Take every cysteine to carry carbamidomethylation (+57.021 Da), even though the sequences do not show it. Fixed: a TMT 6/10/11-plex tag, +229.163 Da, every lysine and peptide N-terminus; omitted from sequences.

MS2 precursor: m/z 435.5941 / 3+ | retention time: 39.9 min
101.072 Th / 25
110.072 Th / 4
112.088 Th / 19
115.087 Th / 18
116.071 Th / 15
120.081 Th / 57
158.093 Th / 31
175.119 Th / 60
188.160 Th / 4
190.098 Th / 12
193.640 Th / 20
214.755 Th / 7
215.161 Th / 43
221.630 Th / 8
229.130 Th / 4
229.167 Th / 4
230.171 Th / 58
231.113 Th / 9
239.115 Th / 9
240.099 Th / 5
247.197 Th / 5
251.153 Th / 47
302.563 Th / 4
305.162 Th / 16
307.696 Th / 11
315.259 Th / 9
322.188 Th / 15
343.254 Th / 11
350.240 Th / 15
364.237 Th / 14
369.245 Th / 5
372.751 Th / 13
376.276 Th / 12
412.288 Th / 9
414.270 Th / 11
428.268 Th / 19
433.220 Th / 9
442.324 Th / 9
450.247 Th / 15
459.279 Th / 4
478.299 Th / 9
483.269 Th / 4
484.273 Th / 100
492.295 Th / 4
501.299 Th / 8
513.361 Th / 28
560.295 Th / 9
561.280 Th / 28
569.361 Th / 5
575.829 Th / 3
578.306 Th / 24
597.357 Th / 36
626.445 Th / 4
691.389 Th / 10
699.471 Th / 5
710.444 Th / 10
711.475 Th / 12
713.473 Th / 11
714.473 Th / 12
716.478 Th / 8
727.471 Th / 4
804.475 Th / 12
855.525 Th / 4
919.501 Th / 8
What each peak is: 484.273 -> b2-NH3; 175.119 -> y1; 230.171 -> cleaved tag; 120.081 -> immonium F; 251.153 -> b2++; 597.357 -> b3-NH3; 158.093 -> y1-NH3; 561.280 -> y4-NH3; 101.072 -> immonium Q; 578.306 -> y4; 193.640 -> b1++; 428.268 -> b5++; 112.088 -> immonium R-NH3; 305.162 -> y2-NH3; 322.188 -> y2; 450.247 -> y3; 364.237 -> b4++; 804.475 -> y6; 307.696 -> b3++; 691.389 -> y5; 710.444 -> b4-NH3; 560.295 -> y4-H2O; 433.220 -> y3-NH3; 919.501 -> y7; 501.299 -> b2; 699.471 -> a4; 492.295 -> b6++; 727.471 -> b4; 855.525 -> b5
Possible identities:
1) RDLLQQFR [99%]
Modifications: only the fixed ones | Calculated mass: 1303.7564 Da | Error: +3.1 ppm | Share of listed intensity explained: 66% | Cleavages seen: 7 of 7 | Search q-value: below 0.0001 | From protein: Plectin (Plec, Q9QXS1) | Residues whose order the peaks leave open: none

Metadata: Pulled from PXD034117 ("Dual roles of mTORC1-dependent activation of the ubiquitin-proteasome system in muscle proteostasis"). The sample originates from Mus musculus. Conditions of this sample: material: skeletal muscle. The protease used was trypsin. The mass spectrometer used for acquisition was Q Exactive HF.